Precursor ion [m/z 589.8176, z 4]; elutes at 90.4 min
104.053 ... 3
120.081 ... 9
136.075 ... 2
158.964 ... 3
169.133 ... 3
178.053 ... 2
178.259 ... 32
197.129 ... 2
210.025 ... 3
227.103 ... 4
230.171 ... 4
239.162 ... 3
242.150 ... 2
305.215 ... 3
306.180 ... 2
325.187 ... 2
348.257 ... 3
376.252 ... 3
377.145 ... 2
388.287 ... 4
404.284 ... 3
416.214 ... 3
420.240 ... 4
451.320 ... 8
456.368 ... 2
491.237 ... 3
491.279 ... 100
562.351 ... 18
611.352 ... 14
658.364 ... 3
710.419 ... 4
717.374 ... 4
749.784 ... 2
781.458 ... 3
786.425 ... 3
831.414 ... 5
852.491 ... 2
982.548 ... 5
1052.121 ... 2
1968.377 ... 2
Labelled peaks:
451.320: y1
611.352: y2
306.180: y2++
710.419: y3
781.458: y4
852.491: y5
420.240: b1
491.279: b2
717.374: b4
831.414: b6
227.103: int. PE
242.150: int. LQ
377.145: int. GGFD
120.081: imm F
305.215: whole tag
Proposed sequence: (tmtpro)-DAPEGGFDAVLQAAVC(cam)K(tmtpro)
Match probability: 99%
Mods: a TMTpro tag on the N-terminus, carbamidomethylation on C16 and a TMTpro tag on K17
Formula: C91[13C]14H168N22[15N]4O32S
Monoisotopic mass: 2355.2390 Da
Precursor error: +1.0 ppm
Bonds covered: 9 of 16
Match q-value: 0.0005
Protein match: Integrin beta-5 (Itgb5, O70309)
Protein positions: 244-260
Observed mass: 2355.241 Da

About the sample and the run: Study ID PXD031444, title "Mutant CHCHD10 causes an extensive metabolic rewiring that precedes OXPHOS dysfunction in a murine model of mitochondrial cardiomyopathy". The sample comes from Mus musculus. Recorded for this sample: material: heart. Enzymatic digestion was performed using trypsin. Spectra were recorded on Orbitrap Fusion Lumos using HCD fragmentation.